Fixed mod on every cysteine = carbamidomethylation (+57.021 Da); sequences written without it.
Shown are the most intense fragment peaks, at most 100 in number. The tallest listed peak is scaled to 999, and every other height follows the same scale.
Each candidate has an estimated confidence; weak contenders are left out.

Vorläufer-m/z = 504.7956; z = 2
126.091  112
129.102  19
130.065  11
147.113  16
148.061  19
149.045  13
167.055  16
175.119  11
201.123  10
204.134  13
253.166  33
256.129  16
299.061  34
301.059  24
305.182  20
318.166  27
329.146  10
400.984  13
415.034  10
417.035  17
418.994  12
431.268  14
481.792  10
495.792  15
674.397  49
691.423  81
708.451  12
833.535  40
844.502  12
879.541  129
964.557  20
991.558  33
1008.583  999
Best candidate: RQRHLNGK - high
Modifications: none
Formula: C41H73N19O11
Monoisotopic mass: 1007.5737 Da
Precursor mass error: +2.9 ppm
Precursor neutral mass: 1007.577 Da
Residues whose order the peaks leave open: R1-H4
Identified fragments:
| m/z | ion |
|---|---|
| 129.102 | y1-18 |
| 147.113 | y1 |
| 204.134 | y2 |
| 318.166 | y3 |
| 431.268 | y4 |
| 495.792 | parent-18(2+) |
| 674.397 | b5-17 |
| 691.423 | b5 |
| 1008.583 | parent |

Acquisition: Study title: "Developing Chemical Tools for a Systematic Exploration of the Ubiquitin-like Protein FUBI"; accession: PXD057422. This one is from Homo sapiens. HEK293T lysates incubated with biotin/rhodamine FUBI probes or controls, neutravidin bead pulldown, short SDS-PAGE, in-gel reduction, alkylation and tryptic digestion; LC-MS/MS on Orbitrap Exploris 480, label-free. The sample: strain: HEK293T; material: cell lysate pulldown; extract: neutravidin affinity pulldown. Cleaved with trypsin. Mass spectrometer: Orbitrap Exploris 480. The peak lists were processed by MaxQuant, which moves fragments of known charge to their 1+ m/z.